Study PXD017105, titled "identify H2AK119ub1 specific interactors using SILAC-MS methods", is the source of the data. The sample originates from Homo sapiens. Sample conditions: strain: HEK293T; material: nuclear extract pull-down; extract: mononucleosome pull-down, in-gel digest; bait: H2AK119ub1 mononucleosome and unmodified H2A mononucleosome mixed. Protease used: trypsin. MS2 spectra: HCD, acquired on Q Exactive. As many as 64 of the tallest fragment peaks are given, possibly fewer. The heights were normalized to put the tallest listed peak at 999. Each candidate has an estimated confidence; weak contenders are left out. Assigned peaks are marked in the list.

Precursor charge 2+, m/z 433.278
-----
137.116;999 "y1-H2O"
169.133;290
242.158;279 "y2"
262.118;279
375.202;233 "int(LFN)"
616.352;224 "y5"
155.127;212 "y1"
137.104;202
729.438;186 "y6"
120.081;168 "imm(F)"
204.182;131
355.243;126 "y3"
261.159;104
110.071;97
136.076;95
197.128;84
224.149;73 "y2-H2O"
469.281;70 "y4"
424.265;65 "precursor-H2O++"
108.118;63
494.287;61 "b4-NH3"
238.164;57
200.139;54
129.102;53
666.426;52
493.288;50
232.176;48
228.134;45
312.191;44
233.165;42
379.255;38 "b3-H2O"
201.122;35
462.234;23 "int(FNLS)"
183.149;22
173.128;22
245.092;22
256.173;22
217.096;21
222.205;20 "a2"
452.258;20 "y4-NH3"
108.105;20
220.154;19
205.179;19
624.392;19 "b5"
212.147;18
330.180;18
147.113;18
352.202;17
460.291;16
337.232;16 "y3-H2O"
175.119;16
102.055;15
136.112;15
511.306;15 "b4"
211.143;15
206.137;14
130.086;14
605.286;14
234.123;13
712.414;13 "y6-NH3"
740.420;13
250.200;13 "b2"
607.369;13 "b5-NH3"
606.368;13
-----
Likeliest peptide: K(+8)LFNLSK(+8)
Confidence: 99%
Next best: none found
Formula: C28[13C]12H68N6[15N]4O10
Monoisotopic mass: 864.5404 Da
Bond coverage: 6 of 6
Taxon: Homo sapiens
Precursor neutral mass: 864.541 Da